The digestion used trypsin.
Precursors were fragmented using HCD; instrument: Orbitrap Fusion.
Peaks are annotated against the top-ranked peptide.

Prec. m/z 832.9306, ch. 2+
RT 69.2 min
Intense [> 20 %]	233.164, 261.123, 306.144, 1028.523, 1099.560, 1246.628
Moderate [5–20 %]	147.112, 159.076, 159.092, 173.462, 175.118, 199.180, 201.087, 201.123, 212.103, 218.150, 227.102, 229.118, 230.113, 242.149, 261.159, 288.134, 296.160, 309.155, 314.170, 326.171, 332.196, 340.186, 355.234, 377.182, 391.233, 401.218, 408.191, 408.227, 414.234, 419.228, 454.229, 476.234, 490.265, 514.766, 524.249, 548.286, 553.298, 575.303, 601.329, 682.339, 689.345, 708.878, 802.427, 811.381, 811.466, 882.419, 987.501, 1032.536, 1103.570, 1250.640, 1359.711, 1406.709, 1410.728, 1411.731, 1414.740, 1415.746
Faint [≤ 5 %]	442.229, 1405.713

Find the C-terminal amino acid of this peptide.
Lysine, i.e. K.

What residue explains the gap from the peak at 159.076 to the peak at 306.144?
The observed gap, 147.068, agrees with the residue mass of phenylalanine (F), 147.068.

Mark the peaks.
147.11 [y1] | 218.15 [y2] | 476.23 [y4] | 575.30 [y5] | 689.35 [y6] | 802.43 [y7] | 1028.52 [y9] | 514.77 [y9(2+)] | 1099.56 [y10] | 1246.63 [y11] | 1359.71 [y12] | 159.08 [b2] | 306.14 [b3] | 419.23 [b4] | 201.12 [y2-17] | 288.13 [b3-18] | 401.22 [b4-18] | 548.29 [b5-18] | 391.23 [a4] | 201.09 [internal-EA] | 227.10 [internal-PE] | 229.12 [internal-VE] | 233.16 [internal-FI-28] | 261.16 [internal-FI] | 332.20 [internal-AFI] | 340.19 [internal-PEL] | 408.23 [internal-FIF] | 454.23 [internal-PELN] | 553.30 [internal-PELNV] | 682.34 [internal-PELNVE]

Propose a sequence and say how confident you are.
{"SAFIFAPELNVEEAK": "confident, 99%"}